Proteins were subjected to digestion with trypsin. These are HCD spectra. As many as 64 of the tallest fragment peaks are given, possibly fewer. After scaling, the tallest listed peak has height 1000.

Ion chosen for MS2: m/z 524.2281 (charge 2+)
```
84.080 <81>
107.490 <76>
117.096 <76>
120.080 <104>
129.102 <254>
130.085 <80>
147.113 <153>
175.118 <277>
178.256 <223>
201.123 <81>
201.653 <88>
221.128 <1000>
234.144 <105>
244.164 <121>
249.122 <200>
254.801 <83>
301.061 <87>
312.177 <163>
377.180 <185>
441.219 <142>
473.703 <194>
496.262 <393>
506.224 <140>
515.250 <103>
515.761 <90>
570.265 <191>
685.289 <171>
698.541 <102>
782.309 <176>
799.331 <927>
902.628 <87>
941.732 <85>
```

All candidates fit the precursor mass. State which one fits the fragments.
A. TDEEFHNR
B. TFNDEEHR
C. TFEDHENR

The answer is TFNDEEHR, option B.

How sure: almost certain
Annotation: 221.128 a2, 799.331 y6, 175.118 y1, 249.122 b2, 473.703 y7²⁺, 570.265 y4, 782.309 y6-NH3, 685.289 y5, 312.177 y2, 441.219 y3, 120.080 immonium F